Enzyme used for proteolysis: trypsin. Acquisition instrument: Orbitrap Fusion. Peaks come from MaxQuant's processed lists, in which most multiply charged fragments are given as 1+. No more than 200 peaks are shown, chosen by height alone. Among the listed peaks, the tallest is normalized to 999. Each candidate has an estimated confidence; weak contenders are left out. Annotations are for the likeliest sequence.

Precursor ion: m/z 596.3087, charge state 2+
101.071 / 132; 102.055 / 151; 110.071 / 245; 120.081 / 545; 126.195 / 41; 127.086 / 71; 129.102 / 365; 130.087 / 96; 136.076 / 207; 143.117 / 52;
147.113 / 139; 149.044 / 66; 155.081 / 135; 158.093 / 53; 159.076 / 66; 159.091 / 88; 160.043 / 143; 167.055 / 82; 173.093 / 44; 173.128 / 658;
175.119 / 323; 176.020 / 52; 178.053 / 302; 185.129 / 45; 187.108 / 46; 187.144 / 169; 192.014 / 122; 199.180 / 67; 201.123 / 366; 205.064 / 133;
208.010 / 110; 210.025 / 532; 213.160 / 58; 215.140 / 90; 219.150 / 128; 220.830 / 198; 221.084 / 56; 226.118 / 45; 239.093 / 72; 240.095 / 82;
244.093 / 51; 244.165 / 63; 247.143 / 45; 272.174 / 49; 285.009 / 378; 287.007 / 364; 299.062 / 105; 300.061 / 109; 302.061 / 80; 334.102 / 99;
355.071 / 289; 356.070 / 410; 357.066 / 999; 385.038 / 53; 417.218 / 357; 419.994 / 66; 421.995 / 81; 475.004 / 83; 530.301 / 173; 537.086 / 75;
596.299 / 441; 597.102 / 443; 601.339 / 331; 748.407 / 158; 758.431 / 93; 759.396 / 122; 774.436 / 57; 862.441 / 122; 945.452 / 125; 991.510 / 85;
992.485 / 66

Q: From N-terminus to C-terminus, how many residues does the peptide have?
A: 11 residues in total.

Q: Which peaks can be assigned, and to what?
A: y1 +R = 175.119, y4 +GGQ = 417.218, y5 +I = 530.301, y6 +A = 601.339, y7 +F = 748.407, y8 +N = 862.441, b2 +SL = 201.123, y1-NH3 = 158.093, a2 = 173.128, imm. Q = 101.071, imm. E = 102.055, imm. F = 120.081

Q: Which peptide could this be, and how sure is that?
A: SLENFAIGGQR
Est. probability: 99%

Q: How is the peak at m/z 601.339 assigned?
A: The ion y6 accounts for m/z 601.339: the last 6 residues (AIGGQR), charge 1+.